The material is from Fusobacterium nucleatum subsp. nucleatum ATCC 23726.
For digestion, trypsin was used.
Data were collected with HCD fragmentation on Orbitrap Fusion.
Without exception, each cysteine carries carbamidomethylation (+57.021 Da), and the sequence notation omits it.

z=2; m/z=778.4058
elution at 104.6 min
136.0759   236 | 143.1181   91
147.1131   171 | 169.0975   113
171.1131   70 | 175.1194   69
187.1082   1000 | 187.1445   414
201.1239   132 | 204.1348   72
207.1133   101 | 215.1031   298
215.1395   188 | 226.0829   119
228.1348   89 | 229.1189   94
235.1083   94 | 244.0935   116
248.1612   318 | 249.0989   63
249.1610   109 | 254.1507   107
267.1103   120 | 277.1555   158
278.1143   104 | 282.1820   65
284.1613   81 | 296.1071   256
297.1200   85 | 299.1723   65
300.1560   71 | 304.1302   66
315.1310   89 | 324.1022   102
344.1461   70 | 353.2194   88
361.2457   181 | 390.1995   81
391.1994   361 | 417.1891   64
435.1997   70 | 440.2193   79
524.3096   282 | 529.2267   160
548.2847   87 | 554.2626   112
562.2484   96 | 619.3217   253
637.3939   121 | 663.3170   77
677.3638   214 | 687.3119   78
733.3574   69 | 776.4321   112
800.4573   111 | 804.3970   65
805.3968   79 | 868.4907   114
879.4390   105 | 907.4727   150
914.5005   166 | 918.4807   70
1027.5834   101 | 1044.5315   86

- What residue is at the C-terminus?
  K (lysine).

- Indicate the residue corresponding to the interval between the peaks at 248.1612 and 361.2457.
  The gap equals 113.0845 and corresponds to leucine or isoleucine (L/I), which has a residue mass of 113.0841.

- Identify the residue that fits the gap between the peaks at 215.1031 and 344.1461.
  Spacing 129.0430 -> glutamate (E), residue mass 129.0426.

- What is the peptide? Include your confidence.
  1. DVENALNYLYITK [very high, 99%]

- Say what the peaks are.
  136.0759 = immonium Y, 147.1131 = y1, 187.1082 = a2, 215.1031 = b2, 248.1612 = y2, 297.1200 = int(ENA-18), 299.1723 = int(NAL), 315.1310 = int(ENA), 344.1461 = b3, 361.2457 = y3, 391.1994 = int(LNY), 440.2193 = int(YLY), 524.3096 = y4, 529.2267 = b5, 554.2626 = int(NYLY), 637.3939 = y5, 800.4573 = y6, 914.5005 = y7, 1027.5834 = y8
Probably co-isolated: EHPAIAPYLEGGTSIEYSGHLVPEEGLHMVPELYR [z=5] - 175.1194 = y1, 267.1103 = b2, 435.1997 = b4, 548.2847 = b5, 619.3217 = b6, 677.3638 = y5, 776.4321 = y6, 879.4390 = b8, 907.4727 = y7, 1044.5315 = y8